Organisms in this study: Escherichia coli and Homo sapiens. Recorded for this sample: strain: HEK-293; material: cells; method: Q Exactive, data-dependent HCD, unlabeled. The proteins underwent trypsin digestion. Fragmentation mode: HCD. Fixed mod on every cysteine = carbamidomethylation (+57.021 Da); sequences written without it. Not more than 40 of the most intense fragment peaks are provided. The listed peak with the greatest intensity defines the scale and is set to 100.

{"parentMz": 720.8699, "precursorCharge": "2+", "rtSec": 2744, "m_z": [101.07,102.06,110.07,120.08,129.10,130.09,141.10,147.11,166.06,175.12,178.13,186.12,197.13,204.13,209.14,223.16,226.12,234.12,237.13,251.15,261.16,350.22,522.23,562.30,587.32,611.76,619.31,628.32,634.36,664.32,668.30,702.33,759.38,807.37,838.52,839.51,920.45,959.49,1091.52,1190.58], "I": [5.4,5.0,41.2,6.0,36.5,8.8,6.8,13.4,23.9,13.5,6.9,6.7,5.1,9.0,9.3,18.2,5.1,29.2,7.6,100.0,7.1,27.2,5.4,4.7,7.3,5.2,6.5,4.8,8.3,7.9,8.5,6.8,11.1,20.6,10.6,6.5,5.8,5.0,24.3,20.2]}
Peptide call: LHVGNISPTCTNK
Estimated confidence: 99%
Also possible: -
Molecular formula: C60H101N19O20S
Matched intensity: 66%
Bond coverage: 8 of 12
Protein match: RNA-binding protein 4 (RBM4, Q9BWF3)
Protein positions: 80-92
Organism: Homo sapiens
Precursor neutral mass: 1439.725 Da
Stretches of unproven order: G4-N5, S7-T9, C10-T11
Fragment matches:
m/z 251.15: b2
m/z 110.07: imm(H)
m/z 129.10: y1-H2O
m/z 350.22: b3
m/z 1091.52: y10
m/z 807.37: y7
m/z 1190.58: y11
m/z 223.16: a2
m/z 147.11: y1
m/z 209.14: int. HV-CO
m/z 130.09: y1-NH3
m/z 634.36: b6
m/z 664.32: y12²⁺
m/z 237.13: int. HV
m/z 261.16: y2
m/z 702.33: y6-H2O
m/z 920.45: y8
m/z 522.23: y4